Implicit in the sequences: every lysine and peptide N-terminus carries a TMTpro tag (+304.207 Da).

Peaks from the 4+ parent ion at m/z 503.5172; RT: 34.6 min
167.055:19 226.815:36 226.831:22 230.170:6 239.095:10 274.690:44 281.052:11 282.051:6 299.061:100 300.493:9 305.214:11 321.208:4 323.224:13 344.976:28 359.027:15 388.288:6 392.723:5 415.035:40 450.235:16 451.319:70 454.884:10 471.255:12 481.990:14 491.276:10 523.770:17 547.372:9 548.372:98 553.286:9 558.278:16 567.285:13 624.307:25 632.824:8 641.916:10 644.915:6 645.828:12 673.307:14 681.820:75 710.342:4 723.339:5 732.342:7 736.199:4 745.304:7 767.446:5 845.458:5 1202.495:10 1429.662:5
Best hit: GEHRDFSNDTPK 0.99
PTMs: only the fixed ones
Chemical formula: C74[13C]14H137N21[15N]4O28
Calculated mass: 2010.0416 Da
Intensity explained: 50%
Backbone bonds with an ion: 9 of 11
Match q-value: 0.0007
Species: Bdellovibrio bacteriovorus
Fragment matches: 451.319 -> y1, 548.372 -> y2, 274.690 -> y2++, 491.276 -> b2, 392.723 -> b4++, 450.235 -> b5++, 300.493 -> b5+++, 523.770 -> b6++, 567.285 -> b7++, 624.307 -> b8++, 681.820 -> b9++, 454.884 -> b9+++, 732.342 -> b10++, 558.278 -> b7-H2O++, 673.307 -> b9-NH3++, 723.339 -> b10-H2O++, 305.214 -> intact tag

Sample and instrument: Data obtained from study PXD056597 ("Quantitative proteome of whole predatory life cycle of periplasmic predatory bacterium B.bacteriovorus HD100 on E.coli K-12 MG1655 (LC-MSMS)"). In terms of species, the sample is from Bdellovibrio bacteriovorus HD100. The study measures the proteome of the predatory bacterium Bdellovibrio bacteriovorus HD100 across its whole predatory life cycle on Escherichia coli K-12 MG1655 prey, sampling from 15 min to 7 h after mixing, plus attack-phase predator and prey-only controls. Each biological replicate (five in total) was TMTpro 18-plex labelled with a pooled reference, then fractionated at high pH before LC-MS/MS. Conditions of this sample: strain: HD100 and K-12 MG1655; material: cell pellet; genotype: wild type; medium: Ca/HEPES buffer. The enzyme used for digestion was trypsin. Measurements were performed with Orbitrap Fusion Lumos as the instrument.